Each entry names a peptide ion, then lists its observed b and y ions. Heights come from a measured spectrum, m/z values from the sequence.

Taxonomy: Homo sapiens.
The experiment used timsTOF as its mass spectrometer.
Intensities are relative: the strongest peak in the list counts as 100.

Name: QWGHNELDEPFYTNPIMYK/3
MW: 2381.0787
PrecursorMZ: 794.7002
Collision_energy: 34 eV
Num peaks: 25
310.176 15 y2
441.217 34 y3
490.715 100 b8 2+
509.226 24 b4
515.257 71 y8 2+
554.301 49 y4
555.236 89 b9 2+
603.762 67 b10 2+
623.268 29 b5
637.318 54 y10 2+
651.353 47 y5
677.297 44 b11 2+
752.311 14 b6
758.828 49 b12 2+
765.396 56 y6
865.395 46 b7
866.444 25 y7
980.422 22 b8
1029.507 69 y8
1034.478 64 y17 2+
1036.962 19 b17 2+
1109.465 43 b9
1176.576 18 y9
1273.629 28 y10
1353.586 30 b11

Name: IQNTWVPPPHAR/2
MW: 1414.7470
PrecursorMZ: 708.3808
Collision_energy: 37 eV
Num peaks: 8
356.193 30 b3
457.241 20 b4
480.268 15 y4
674.373 46 y6
742.388 38 b6
773.442 38 y7
959.521 100 y8
1174.612 65 y10

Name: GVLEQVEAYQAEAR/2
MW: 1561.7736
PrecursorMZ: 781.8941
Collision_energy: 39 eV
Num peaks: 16
270.181 62 b3
375.199 53 y3
399.224 80 b4
446.236 73 y4
527.282 79 b5
574.294 29 y5
626.351 79 b6
737.358 79 y6
755.393 43 b7
808.395 73 y7
826.430 100 b8
937.437 97 y8
989.494 64 b9
1036.506 92 y9
1164.564 65 y10
1293.607 19 y11

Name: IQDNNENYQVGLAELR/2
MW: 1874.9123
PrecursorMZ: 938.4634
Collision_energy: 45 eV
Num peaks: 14
357.177 72 b3
417.246 100 y3
471.220 100 b4
488.283 78 y4
601.367 55 y5
658.388 90 y6
714.305 34 b6
757.457 90 y7
828.348 48 b7
885.515 93 y8
991.412 17 b8
1048.579 63 y9
1119.470 24 b9
1162.621 54 y10

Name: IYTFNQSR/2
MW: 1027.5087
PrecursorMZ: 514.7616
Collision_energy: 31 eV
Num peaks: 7
378.202 8 b3
390.210 19 y3
504.252 25 y4
651.321 23 y5
752.369 100 y6
767.372 14 b6
915.432 29 y7

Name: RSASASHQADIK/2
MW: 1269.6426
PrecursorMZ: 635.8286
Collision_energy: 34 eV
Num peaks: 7
446.261 73 y4
473.247 95 b5
560.279 78 b6
697.338 30 b7
798.410 40 y7
825.396 100 b8
1011.460 30 b10

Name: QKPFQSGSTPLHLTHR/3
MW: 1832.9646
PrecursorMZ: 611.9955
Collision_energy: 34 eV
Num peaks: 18
251.145 15 b4 2+
312.178 17 y2
413.226 25 y3
437.256 26 y7 2+
526.310 30 y4
603.323 34 y11 2+
629.341 23 b5
663.369 37 y5
667.352 27 y12 2+
740.886 31 y13 2+
776.453 15 y6
789.413 100 y14 2+
873.505 17 y7
974.553 11 y8
1061.585 14 y9
1118.607 11 y10
1205.639 18 y11
1333.697 15 y12

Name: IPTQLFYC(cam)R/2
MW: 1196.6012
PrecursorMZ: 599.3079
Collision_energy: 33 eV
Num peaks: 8
335.150 41 y2
440.250 70 b4
498.213 69 y3
645.281 100 y4
758.365 84 y5
886.424 21 y6
987.472 55 y7
1084.524 47 y8

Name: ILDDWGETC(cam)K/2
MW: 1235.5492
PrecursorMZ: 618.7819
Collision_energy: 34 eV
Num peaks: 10
307.143 66 y2
342.202 28 b3
408.191 59 y3
457.229 44 b4
537.234 59 y4
594.255 100 y5
780.334 43 y6
895.361 49 y7
1010.388 96 y8
1123.472 38 y9

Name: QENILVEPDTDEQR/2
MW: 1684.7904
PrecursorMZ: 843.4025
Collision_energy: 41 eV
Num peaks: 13
372.151 100 b3
485.235 38 b4
547.247 20 y4
598.320 45 b5
648.295 64 y5
697.388 38 b6
763.322 65 y6
826.430 72 b7
860.374 41 y7
989.417 53 y8
1038.510 75 b9
1088.485 69 y9
1201.570 9 y10

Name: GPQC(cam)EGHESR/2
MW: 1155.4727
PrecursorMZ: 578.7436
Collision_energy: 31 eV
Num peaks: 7
283.140 67 b3
391.194 75 y3
528.253 67 y4
585.274 59 y5
714.317 79 y6
874.347 99 y7
1002.406 100 y8

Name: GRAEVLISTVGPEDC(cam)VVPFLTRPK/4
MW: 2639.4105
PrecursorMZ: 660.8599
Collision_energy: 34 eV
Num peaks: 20
370.227 36 b7 2+
400.267 18 y3
414.210 19 b4
501.314 12 y4
513.278 23 b5
614.398 41 y5
626.362 64 b6
739.446 31 b7
761.467 21 y6
779.408 29 y13 2+
807.919 59 y14 2+
826.478 13 b8
857.453 27 y15 2+
858.520 100 y7
927.526 18 b9
957.588 12 y8
1026.594 15 b10
1056.656 8 y9
1083.616 6 b11
1331.714 33 y11

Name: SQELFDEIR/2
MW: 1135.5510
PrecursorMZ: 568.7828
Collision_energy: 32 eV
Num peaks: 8
288.203 93 y2
345.140 76 b3
417.246 49 y3
458.225 59 b4
532.273 33 y4
679.341 48 y5
792.425 100 y6
921.468 100 y7

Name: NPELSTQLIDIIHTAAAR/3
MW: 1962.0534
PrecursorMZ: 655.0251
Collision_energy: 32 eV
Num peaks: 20
341.146 8 b3
388.230 51 y4
454.230 28 b4
484.270 47 y9 2+
489.278 39 y5
540.812 15 y10 2+
541.262 36 b5
597.354 24 y11 2+
626.337 6 y6
661.383 100 y12 2+
711.907 40 y13 2+
739.421 90 y7
755.423 49 y14 2+
770.368 53 b7
811.965 34 y15 2+
852.505 54 y8
883.452 7 b8
967.532 23 y9
1080.616 41 y10
1111.563 28 b10